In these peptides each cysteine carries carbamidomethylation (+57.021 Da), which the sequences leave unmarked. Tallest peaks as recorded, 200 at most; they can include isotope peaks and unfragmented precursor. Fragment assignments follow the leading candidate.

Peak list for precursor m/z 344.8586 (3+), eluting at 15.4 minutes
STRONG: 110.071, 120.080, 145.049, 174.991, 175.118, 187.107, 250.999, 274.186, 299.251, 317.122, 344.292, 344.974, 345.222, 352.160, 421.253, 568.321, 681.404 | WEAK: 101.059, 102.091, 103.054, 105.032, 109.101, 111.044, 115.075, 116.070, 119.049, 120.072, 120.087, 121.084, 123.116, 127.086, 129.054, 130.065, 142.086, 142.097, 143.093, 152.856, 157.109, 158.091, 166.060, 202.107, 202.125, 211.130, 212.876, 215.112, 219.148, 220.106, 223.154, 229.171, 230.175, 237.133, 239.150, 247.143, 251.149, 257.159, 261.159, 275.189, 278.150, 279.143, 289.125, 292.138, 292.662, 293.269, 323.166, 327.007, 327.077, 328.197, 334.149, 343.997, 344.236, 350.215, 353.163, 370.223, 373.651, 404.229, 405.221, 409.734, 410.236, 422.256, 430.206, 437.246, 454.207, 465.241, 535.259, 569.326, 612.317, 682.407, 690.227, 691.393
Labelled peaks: 175.118 y1; 274.186 y2; 421.253 y3; 211.130 y3(2+); 568.321 y4; 681.404 y5; 409.734 y6(2+); 352.160 b3; 465.241 b4; 612.317 b5; 157.109 y1-H2O; 158.091 y1-NH3; 257.159 y2-NH3; 404.229 y3-NH3; 334.149 b3-H2O; 187.107 a2; 437.246 a4; 219.148 int. FV-CO; 223.154 int. HL-CO; 237.133 int. VH; 247.143 int. FV; 251.149 int. HL; 261.159 int. LF; 350.215 int. VHL; 110.071 Imm-H; 120.080 Imm-F; 121.084 Imm-F 13C; 275.189 y2 13C; 353.163 b3 13C; 410.236 y6(2+) 13C; 422.256 y3 13C; 569.326 y4 13C; 682.407 y5 13C
What it could be:
- DVHLFFVR (prob. 99%)
Modifications: none
Precursor error: -1.2 ppm
Bonds covered: 6 of 7
Protein match: 26S proteasome non-ATPase regulatory subunit 2 (psmD2, Q54BC6)
Protein's organism: Dictyostelium discoideum

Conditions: The study covers Dictyostelium discoideum and Salmonella enterica subsp. enterica serovar Typhimurium str. 14028S. The study asks how the Salmonella Typhimurium effectors SopB and SifA remodel the Salmonella-containing vacuole in the amoeba Dictyostelium discoideum. Fractions enriched in the vacuoles were isolated from amoebae infected with wild-type, sopB or sifA bacteria and analysed by gel-fractionated shotgun proteomics. Experimental condition: fraction: gel slice 3. For digestion, trypsin was used. The mass spectrometer used was Q Exactive, with HCD as the fragmentation method.